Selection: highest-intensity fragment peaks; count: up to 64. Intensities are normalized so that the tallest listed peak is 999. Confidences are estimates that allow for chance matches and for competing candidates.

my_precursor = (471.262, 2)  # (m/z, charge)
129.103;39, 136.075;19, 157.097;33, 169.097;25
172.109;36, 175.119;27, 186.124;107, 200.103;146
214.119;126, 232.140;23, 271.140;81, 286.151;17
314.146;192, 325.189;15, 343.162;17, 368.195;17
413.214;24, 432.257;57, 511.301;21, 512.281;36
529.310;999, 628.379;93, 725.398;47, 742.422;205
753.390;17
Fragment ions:
m/z 175.119: y1
m/z 232.140: y2
m/z 432.257: y4
m/z 529.310: y5
m/z 628.379: y6
m/z 742.422: y7
m/z 200.103: b2
m/z 314.146: b3
m/z 413.214: b4
m/z 511.301: y5-H2O
m/z 512.281: y5-NH3
m/z 725.398: y7-NH3
m/z 172.109: a2
m/z 286.151: a3
m/z 186.124: int VN-CO
m/z 214.119: int VN
First choice: [+43.0058]-GVNVPSLGR
Match confidence: 85%
Also possible: anything else, probability 15%
Calculated mass: 940.5090 Da
Measured neutral mass: 940.509 Da
Order taken from the database: G1-V2, S6-L7

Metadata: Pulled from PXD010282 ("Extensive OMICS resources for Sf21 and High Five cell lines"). The study's record names Spodoptera frugiperda and Trichoplusia ni. Experimental condition: strain: High Five; material: cells; extract: tryptic peptides, high pH reversed-phase prefractionated; method: MaxQuant Andromeda peak list, HCD FTMS. Digest: trypsin. Charge deconvolution was applied to those fragments whose charge was readable.